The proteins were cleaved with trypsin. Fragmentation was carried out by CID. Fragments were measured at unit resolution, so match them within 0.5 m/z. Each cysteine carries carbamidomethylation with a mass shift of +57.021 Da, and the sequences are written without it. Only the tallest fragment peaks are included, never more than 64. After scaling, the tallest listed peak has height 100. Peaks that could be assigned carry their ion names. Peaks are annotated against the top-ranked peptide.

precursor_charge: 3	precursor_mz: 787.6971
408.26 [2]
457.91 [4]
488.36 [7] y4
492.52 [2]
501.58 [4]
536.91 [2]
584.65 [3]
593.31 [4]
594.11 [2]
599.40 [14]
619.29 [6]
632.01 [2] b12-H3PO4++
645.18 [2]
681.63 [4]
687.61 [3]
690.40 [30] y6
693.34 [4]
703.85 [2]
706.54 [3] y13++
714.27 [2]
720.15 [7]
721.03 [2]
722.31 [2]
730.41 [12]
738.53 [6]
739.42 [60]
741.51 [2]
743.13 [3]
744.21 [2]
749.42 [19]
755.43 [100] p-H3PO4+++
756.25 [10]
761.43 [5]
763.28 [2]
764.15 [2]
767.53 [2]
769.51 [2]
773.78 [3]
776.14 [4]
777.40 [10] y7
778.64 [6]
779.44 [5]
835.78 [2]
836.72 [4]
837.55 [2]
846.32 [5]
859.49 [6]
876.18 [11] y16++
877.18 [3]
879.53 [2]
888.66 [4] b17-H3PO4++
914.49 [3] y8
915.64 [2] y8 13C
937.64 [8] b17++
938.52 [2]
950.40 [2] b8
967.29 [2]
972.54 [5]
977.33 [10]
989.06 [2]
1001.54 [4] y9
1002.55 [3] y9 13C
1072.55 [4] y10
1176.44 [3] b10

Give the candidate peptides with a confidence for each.
GEQES[Phospho]PKNPEIASHSSDSLLR [0.99]

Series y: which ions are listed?
y4, y6, y7, y8, y9, y10, y13 and y16.

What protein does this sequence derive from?
Cardiac-enriched FHL2-interacting protein (CEFIP, D3Z1D3), residues 217 to 237.